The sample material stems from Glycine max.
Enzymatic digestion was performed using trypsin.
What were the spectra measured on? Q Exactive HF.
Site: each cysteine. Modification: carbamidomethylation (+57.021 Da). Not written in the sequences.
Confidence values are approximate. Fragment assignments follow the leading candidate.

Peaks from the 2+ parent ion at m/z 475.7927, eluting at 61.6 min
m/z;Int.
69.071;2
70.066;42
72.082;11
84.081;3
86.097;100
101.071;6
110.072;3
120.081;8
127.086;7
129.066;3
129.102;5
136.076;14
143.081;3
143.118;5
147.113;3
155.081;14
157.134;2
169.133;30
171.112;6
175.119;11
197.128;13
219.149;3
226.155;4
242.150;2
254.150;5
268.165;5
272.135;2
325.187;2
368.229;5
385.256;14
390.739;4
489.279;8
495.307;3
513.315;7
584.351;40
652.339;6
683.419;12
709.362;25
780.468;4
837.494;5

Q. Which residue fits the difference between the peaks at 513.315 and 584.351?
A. The residue mass of alanine (A) is 71.037, which matches the gap of 71.036.

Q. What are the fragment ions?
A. 175.119 y1 | 385.256 y3 | 513.315 y4 | 584.351 y5 | 683.419 y6 | 780.468 y7 | 390.739 y7++ | 837.494 y8 | 171.112 b2 | 268.165 b3 | 368.229 y3-NH3 | 143.118 a2 | 127.086 int GP-CO | 155.081 int GP | 169.133 int PV-CO | 197.128 int PV | 254.150 int GPV | 325.187 int GPVA | 70.066 imm P | 72.082 imm V | 86.097 imm L/I | 101.071 imm Q

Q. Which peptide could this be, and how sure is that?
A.
- LGPVAQPIR - 0.99

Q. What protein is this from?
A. Peptidase A1 domain-containing protein (LOC100784561, I1JW44), residues 256 to 264 (shared; other genes: 1).